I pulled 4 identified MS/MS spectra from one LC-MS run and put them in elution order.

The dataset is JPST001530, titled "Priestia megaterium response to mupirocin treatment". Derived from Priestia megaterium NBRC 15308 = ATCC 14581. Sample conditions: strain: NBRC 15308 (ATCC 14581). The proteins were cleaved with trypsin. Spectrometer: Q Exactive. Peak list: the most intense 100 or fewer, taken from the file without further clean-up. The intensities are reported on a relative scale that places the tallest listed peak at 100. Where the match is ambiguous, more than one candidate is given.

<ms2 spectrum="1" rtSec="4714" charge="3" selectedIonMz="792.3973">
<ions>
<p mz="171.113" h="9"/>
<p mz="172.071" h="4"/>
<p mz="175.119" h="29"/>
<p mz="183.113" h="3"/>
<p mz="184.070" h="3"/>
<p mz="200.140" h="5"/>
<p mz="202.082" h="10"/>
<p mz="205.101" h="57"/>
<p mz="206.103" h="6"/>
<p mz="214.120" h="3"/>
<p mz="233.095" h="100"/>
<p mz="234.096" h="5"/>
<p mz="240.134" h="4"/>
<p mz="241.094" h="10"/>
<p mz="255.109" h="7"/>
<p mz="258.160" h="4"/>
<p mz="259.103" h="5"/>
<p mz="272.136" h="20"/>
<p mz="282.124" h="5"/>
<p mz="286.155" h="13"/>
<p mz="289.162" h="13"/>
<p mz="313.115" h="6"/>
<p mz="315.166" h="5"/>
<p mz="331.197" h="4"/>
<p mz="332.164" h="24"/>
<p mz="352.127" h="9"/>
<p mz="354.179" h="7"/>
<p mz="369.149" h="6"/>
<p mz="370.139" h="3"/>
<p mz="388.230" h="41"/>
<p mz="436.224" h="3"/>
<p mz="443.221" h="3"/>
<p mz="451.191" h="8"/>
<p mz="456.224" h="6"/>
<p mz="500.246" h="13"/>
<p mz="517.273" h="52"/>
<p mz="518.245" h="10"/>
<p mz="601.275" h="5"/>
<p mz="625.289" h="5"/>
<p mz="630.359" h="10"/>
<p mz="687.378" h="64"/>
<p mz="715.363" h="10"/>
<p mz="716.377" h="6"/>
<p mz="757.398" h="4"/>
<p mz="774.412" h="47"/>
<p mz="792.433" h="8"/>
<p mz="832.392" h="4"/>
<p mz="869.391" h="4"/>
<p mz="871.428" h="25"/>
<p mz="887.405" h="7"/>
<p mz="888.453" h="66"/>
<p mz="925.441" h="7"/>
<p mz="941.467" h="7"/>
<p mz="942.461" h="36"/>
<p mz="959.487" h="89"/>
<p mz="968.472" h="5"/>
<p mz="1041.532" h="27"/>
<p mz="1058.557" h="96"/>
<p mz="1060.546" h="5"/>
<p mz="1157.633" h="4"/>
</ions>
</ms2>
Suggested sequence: TMVWTGGVQGNSVVANSGIEVNR (0.99)
Molecular formula: C100H163N31O34S
Explained intensity: 82%
Protein match: NADH dehydrogenase-like protein yjlD (yjlD, A0A0B6APD9)
Peak annotations: 233.095 -> b2; 1058.557 -> y10; 959.487 -> y9; 888.453 -> y8; 687.378 -> y6; 205.101 -> a2; 517.273 -> y4; 774.412 -> y7; 388.230 -> y3; 175.119 -> y1; 1041.532 -> y10-17; 871.428 -> y8-17; 332.164 -> b3; 272.136 -> y2-17; 289.162 -> y2; 286.155 -> internal VW; 500.246 -> y4-17; 241.094 -> internal GNS-18; 630.359 -> y5; 518.245 -> b4; 202.082 -> internal NS; 171.113 -> internal VA; 206.103 -> a2+i; 315.166 -> internal TGGV; 234.096 -> b2+i; 601.275 -> b5-18; 259.103 -> internal GNS; 1157.633 -> y11; 258.160 -> internal VW-28; 172.071 -> internal GN; 184.070 -> internal NS-18; 214.120 -> internal VN

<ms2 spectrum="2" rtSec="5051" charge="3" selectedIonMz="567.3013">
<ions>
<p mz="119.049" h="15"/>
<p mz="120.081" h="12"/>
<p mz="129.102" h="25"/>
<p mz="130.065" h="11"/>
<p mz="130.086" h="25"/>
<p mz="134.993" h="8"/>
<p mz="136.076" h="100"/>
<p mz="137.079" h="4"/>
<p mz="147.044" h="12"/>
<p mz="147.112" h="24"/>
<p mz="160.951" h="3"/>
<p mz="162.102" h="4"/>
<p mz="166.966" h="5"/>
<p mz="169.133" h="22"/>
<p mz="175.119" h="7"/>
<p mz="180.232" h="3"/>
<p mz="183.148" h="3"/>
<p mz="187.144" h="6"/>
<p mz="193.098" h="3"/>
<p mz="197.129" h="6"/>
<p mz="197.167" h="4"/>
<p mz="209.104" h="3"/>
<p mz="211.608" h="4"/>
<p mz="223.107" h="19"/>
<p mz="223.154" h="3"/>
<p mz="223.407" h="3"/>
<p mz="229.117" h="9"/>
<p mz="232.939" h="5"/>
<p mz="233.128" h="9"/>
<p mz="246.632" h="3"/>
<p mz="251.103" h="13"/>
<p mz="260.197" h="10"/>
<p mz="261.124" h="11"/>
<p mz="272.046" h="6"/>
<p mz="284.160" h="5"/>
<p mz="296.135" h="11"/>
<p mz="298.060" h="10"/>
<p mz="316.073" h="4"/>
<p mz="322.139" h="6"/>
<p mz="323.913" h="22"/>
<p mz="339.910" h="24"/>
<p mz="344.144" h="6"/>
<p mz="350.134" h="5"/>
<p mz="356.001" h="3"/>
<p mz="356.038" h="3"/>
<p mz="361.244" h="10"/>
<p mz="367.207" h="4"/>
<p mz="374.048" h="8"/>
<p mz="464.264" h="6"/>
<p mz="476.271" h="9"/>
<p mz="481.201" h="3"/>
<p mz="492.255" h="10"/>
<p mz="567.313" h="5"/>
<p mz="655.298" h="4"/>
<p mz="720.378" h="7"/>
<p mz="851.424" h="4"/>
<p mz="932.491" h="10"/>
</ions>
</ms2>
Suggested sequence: YPVSAHIDDIIDTIK (0.90)
Molecular formula: C77H122N18O25
Explained intensity: 47%
Protein match: Dipeptidase family protein (BG04_1831, A0A0B6A6T8)
Peak annotations: 136.076 -> imm Y; 129.102 -> y1-18; 130.086 -> y1-17; 147.112 -> y1; 296.135 -> internal SAH; 261.124 -> b2; 361.244 -> y3; 260.197 -> y2; 932.491 -> y8; 492.255 -> internal PVSAH; 476.271 -> y4; 233.128 -> a2; 344.144 -> internal IDD; 284.160 -> internal PVS; 137.079 -> imm Y+i; 481.201 -> internal HIDD

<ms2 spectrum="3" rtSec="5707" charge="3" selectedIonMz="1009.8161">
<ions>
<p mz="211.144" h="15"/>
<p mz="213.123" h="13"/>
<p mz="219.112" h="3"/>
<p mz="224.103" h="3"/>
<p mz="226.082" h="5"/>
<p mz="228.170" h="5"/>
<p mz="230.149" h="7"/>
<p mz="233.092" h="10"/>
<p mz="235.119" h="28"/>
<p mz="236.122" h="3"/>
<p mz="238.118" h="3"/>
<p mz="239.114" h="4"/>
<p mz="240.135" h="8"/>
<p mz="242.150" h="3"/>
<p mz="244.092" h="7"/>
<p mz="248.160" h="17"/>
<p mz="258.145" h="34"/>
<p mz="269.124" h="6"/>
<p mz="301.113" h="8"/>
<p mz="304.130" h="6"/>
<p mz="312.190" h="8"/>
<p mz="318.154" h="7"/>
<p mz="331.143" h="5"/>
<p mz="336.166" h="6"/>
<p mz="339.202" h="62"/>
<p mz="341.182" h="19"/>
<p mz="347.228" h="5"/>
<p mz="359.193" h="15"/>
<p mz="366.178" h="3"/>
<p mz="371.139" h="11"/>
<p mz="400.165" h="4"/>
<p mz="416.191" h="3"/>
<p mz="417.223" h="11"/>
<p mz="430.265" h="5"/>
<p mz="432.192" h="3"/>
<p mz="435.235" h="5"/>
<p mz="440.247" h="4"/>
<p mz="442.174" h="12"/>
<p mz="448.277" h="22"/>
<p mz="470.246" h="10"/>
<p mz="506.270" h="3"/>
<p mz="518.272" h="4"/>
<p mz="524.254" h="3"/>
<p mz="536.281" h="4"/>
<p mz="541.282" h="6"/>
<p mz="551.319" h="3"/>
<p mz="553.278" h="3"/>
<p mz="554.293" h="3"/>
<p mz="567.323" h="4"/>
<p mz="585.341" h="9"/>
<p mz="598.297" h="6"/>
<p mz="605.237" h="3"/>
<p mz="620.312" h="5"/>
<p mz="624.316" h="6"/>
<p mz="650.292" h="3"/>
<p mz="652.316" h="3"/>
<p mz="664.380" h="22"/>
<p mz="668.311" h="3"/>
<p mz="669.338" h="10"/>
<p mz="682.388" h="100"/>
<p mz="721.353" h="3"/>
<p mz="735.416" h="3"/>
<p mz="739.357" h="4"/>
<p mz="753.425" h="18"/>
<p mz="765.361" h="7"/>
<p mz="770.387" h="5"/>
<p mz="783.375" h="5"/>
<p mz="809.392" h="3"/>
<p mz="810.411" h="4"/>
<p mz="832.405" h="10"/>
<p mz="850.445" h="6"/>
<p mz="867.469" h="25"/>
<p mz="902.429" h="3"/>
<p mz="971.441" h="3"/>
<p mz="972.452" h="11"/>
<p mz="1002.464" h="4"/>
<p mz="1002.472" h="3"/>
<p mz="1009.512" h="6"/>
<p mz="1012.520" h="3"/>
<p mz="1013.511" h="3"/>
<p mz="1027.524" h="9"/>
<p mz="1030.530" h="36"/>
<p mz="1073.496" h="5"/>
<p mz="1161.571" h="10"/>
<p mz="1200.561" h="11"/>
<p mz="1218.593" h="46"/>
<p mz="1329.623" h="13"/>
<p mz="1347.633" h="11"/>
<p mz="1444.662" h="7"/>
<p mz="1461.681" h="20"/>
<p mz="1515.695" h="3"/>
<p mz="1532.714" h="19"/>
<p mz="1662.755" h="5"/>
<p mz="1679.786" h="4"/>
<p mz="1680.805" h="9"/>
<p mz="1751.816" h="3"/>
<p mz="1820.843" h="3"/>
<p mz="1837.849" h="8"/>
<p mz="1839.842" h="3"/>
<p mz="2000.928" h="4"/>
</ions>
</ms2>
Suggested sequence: TGVTPLQMAGAYSAFANEGMYNAPHTVTK (0.99)
Molecular formula: C133H203N35O42S2
Explained intensity: 76%
Protein match: Penicillin-binding protein 1A/1B (ponA, A0A0B6AZ34)
Peak annotations: 682.388 -> y6; 339.202 -> internal PLQ; 1218.593 -> y11; 1030.530 -> y9; 258.145 -> b3; 235.119 -> internal PH; 867.469 -> y8; 448.277 -> y4; 664.380 -> y6-18; 1461.681 -> y13; 341.182 -> b4-18; 1532.714 -> y14; 753.425 -> y7; 248.160 -> y2; 359.193 -> b4; 211.144 -> internal PL; 1329.623 -> y12-18; 1347.633 -> y12; 1161.571 -> y10; 470.246 -> internal PLQM; 1680.805 -> b17; 585.341 -> y5; 1027.524 -> b11; 1837.849 -> y17; 312.190 -> internal TPL; 301.113 -> internal NEG; 240.135 -> b3-18; 318.154 -> internal PHT-18; 1444.662 -> y13-17; 244.092 -> internal NE; 230.149 -> a3; 541.282 -> internal PLQMA; 336.166 -> internal PHT; 598.297 -> internal PLQMAG; 850.445 -> y8-17; 226.082 -> internal NE-18; 347.228 -> y3; 331.143 -> internal QMA; 435.235 -> internal PHTV; 1662.755 -> y15-17; 430.265 -> y4-18; 536.281 -> internal PHTVT; 567.323 -> y5-18; 1679.786 -> y15; 2000.928 -> y18; 440.247 -> internal TPLQ; 239.114 -> internal HT; 810.411 -> b8-18; 1012.520 -> y9-18; 219.112 -> internal AF; 735.416 -> y7-18; 1013.511 -> y9-17; 551.319 -> b6-18; 242.150 -> internal LQ; 236.122 -> internal PH+i; 1515.695 -> y14-17

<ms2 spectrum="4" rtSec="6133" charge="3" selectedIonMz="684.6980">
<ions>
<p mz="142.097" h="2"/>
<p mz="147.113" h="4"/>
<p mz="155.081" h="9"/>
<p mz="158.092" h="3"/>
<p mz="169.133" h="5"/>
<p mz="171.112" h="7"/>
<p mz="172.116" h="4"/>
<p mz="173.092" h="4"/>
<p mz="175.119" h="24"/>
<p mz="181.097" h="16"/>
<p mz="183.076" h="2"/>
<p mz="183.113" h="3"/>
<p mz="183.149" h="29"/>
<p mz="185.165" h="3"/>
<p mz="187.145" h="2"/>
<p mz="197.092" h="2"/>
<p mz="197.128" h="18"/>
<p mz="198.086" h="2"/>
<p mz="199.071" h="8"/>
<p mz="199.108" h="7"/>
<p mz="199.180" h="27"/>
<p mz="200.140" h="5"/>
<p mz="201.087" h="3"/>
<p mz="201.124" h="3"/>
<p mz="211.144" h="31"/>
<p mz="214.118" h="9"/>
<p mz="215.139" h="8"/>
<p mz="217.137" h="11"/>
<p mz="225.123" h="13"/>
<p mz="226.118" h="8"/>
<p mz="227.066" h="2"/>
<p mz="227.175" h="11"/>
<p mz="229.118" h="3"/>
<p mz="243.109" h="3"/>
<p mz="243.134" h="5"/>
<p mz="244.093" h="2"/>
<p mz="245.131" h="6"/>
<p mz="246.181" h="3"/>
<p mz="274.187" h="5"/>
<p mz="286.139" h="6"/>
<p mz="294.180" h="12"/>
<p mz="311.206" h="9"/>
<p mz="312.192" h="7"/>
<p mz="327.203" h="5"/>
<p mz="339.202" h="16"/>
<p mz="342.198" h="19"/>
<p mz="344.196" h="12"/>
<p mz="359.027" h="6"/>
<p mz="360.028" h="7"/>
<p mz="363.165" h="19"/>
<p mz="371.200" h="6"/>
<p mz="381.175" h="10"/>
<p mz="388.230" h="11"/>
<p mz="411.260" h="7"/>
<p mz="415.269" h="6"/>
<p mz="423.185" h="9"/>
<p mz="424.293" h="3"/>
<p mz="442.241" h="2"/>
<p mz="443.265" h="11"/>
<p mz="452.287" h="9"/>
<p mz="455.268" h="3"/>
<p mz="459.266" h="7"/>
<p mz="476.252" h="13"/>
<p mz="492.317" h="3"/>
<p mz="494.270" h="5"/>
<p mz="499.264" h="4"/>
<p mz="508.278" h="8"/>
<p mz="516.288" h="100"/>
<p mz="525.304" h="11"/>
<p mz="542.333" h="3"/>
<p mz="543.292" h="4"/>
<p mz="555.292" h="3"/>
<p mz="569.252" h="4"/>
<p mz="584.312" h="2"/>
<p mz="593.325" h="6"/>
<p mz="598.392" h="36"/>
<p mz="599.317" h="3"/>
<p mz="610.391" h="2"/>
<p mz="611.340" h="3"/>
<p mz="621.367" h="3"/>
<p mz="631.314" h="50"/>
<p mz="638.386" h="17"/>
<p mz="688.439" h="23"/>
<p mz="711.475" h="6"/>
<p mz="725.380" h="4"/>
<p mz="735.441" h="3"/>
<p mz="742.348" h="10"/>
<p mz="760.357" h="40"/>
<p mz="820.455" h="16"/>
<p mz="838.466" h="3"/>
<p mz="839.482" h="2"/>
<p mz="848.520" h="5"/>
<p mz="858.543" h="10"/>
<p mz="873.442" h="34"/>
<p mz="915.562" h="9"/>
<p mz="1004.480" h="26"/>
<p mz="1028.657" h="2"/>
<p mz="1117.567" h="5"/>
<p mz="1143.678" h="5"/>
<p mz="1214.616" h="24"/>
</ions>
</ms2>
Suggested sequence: EAPTLVNIPLMLEDGANVR (0.99)
Molecular formula: C89H150N24O29S
Explained intensity: 46%
Protein match: UDP-glucose 6-dehydrogenase (BG04_3430, A0A0B6AK39)
Peak annotations: 516.288 -> y5; 631.314 -> y6; 760.357 -> y7; 873.442 -> y8; 1004.480 -> y9; 1214.616 -> y11; 175.119 -> y1; 638.386 -> internal PTLVNI; 820.455 -> b8-18; 294.180 -> internal PTL-18; 525.304 -> internal PTLVN; 388.230 -> y3; 381.175 -> b4-18; 742.348 -> y7-18; 312.192 -> internal PTL; 459.266 -> y4; 411.260 -> internal PTLV; 593.325 -> b6-18; 371.200 -> y3-17; 327.203 -> internal LVN; 274.187 -> y2; 1117.567 -> y10; 499.264 -> y5-17; 725.380 -> b7; 173.092 -> a2; 611.340 -> b6; 158.092 -> y1-17; 838.466 -> b8; 243.109 -> internal GAN; 201.087 -> b2; 455.268 -> internal IPLM; 442.241 -> y4-17; 244.093 -> internal DGA; 183.076 -> b2-18; 584.312 -> internal PLMLE
Looks chimeric with: LLDLGFIPGAIIK, charge 2, m/z 685.43; its peaks: 147.113 -> y1; 227.175 -> b2; 598.392 -> y6; 711.475 -> y7; 858.543 -> y8; 915.562 -> y9; 1143.678 -> y11